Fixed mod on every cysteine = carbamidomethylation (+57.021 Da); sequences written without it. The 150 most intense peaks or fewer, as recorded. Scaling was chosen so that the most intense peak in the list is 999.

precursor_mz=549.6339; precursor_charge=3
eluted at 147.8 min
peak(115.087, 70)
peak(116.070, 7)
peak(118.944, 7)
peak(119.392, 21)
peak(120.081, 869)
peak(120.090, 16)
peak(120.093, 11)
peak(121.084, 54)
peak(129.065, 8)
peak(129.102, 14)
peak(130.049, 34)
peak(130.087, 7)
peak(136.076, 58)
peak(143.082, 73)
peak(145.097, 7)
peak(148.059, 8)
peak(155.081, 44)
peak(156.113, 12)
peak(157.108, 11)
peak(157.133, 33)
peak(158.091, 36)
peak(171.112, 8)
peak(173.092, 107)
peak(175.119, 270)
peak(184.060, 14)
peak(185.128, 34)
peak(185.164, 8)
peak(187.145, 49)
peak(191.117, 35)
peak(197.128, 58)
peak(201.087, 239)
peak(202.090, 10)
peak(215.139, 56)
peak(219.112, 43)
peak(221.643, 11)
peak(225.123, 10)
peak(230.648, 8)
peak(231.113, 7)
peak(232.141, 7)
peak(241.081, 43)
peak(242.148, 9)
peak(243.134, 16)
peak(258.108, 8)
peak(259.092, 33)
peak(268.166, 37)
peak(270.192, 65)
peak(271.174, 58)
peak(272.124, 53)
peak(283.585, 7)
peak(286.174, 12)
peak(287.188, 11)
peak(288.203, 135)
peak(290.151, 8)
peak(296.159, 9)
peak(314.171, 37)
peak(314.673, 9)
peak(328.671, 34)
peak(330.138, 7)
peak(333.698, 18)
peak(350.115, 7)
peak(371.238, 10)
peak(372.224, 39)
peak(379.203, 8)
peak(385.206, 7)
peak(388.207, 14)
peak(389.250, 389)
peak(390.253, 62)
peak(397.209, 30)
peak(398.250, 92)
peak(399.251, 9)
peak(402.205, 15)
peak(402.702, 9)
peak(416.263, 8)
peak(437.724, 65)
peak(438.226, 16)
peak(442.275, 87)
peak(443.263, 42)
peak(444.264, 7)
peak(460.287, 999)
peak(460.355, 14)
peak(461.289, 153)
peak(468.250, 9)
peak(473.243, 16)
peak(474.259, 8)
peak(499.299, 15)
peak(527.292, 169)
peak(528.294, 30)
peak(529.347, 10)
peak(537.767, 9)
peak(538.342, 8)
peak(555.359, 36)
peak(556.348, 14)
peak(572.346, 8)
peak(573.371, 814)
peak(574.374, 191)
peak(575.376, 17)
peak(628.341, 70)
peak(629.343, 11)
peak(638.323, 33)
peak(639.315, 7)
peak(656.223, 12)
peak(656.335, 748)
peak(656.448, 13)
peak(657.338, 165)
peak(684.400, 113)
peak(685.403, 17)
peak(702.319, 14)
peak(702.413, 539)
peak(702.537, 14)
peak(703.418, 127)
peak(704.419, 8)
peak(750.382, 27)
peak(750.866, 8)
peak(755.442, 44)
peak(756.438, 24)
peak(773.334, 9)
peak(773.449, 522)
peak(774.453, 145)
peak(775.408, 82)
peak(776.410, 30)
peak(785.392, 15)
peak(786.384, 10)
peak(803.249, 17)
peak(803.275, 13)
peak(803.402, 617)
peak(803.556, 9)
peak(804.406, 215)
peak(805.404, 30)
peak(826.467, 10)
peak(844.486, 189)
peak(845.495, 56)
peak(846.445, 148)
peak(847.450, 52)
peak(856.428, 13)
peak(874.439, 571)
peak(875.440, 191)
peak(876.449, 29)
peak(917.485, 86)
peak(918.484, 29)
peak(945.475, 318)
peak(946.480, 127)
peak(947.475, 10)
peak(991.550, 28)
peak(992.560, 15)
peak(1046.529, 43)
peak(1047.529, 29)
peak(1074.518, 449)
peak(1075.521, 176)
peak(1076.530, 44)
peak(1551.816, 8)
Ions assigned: 460.287 y4, 120.081 immonium F, 573.371 y5, 656.335 b5, 803.402 b6, 874.439 b7, 702.413 y6, 773.449 y7, 1074.518 b9, 389.250 y3, 945.475 b8, 175.119 y1, 201.087 internal-AE, 804.406 b6 isotope, 574.374 y5 isotope, 875.440 b7 isotope, 844.486 y8, 1075.521 b9 isotope, 527.292 b4, 657.338 b5 isotope, 461.289 y4 isotope, 846.445 a7, 774.453 y7 isotope, 288.203 y2, 946.480 b8 isotope, 703.418 y6 isotope, 684.400 y6-H2O, 173.092 internal-AT, 398.250 b3, 442.275 y4-H2O, 917.485 a8, 775.408 a6, 143.082 internal-AA, 115.087 internal-AA-CO, 628.341 a5, 270.192 b2, 437.724 b7++, 390.253 y3 isotope, 271.174 y2-NH3, 197.128 internal-TL-H2O, 215.139 internal-TL, 845.495 y8 isotope, 121.084 immonium F isotope, 272.124 internal-AAE, 847.450 a7 isotope, 187.145 internal-TL-CO, 755.442 y7-H2O, 155.081 internal-AT-H2O, 1076.530 b9 2nd isotope, 241.081 internal-EE-H2O, 1046.529 a9, 219.112 internal-FA, 443.263 y4-NH3, 372.224 y3-NH3, 268.166 internal-LAT-H2O, 314.171 internal-AEL, 555.359 y5-H2O, 158.091 y1-NH3, 191.117 b3-NH3++, 328.671 b5++, 185.128 internal-LA, 157.133 internal-LA-CO, 638.323 b5-H2O, 259.092 internal-EE, 805.404 b6 2nd isotope, 776.410 a6 isotope, 528.294 b4 isotope, 1047.529 a9 isotope, 876.449 b7 2nd isotope, 918.484 a8 isotope, 991.550 y9, 756.438 y7-H2O isotope, 685.403 y6-H2O isotope, 575.376 y5 2nd isotope, 243.134 internal-EL, 438.226 b7++ isotope, 473.243 b8++, 785.392 b6-H2O, 402.205 b6++, 992.560 y9 isotope, 499.299 a4, 556.348 y5-NH3, 856.428 b7-H2O, 286.174 internal-LAT, 287.188 y5++, 221.643 y4-H2O++, 629.343 a5 isotope, 157.108 y1-H2O, 371.238 y3-H2O, 225.123 internal-EL-H2O, 202.090 internal-AE isotope, 947.475 b8 2nd isotope, 786.384 b6-NH3, 537.767 b9++, 296.159 internal-AEL-H2O, 242.148 internal-LQ, 399.251 b3 isotope, 290.151 internal-FAA, 704.419 y6 2nd isotope, 230.648 y4++, 258.108 internal-QE, 444.264 y4-NH3 isotope, 385.206 internal-AAEL, 145.097 internal-AT-CO
Possible sequences:
#1 RLQEEFAAELATLR (99%)
Share of listed intensity explained: 95%
Bond coverage: 12 of 13
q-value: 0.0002

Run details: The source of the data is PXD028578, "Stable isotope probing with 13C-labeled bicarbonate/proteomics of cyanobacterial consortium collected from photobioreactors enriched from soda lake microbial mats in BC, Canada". Species of origin: Phormidium sp. OSCR. Cell pellets lysed in SDT buffer with bead beating and heating; FASP tryptic digestion; nanoLC on 50 cm PepMap C18 column, 260 min gradient, Q Exactive Plus Orbitrap; 13C/12C of peptides by Calis-p. Conditions of this sample: material: cell pellet; treatment: 13C-bicarbonate (2% 13C); setting: stirred photobioreactor, 16:8 h light:dark. The digest was prepared with trypsin. Fragmented using HCD.